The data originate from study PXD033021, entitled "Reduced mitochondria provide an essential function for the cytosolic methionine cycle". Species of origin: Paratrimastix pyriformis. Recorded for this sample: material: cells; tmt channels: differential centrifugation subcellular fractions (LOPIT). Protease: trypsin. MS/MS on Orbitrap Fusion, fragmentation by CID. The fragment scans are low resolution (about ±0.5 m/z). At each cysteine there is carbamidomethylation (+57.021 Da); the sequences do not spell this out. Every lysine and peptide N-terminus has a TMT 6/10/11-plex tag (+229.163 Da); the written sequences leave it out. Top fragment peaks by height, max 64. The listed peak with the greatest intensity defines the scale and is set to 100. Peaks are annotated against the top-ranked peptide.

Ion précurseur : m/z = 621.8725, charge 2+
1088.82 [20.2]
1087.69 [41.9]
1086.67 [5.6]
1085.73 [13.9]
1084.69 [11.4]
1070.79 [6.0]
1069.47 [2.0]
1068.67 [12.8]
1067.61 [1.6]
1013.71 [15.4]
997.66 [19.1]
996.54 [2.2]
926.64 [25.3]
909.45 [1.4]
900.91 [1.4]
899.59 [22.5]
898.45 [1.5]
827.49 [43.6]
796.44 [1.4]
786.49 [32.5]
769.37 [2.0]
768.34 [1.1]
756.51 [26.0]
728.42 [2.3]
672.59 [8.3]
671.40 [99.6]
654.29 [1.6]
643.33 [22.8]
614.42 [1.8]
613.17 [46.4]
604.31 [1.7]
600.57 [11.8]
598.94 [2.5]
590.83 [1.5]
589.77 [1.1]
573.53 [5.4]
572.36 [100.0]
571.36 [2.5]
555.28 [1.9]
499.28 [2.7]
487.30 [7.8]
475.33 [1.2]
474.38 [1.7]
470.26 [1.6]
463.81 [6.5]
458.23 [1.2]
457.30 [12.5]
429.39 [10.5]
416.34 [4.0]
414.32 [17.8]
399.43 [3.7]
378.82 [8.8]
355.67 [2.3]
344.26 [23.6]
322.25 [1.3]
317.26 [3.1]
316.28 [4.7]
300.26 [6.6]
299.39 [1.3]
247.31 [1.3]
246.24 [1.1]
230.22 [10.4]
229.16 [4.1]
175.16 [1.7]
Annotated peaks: {"y1": 175.16, "y2-NH3": 229.16, "y2": 246.24, "y3-NH3": 300.26, "a1": 316.28, "y3": 317.26, "b1": 344.26, "y4": 416.34, "a2": 429.39, "b2": 457.30, "b2 isotope": 458.23, "y5": 487.30, "b3": 572.36, "b3 isotope": 573.53, "y6": 600.57, "precursor-H2O²⁺": 613.17, "b4": 643.33, "y7": 671.40, "y7 isotope": 672.59, "a5": 728.42, "b5": 756.51, "y8-NH3": 769.37, "y8": 786.49, "b6": 827.49, "y9": 899.59, "b7": 926.64, "b8": 997.66, "b9": 1068.67}
Suggested sequence: NIDAIAVAAR
P(correct): 99%
Error: +0.8 ppm; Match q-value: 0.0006; Residues the ladder does not order: none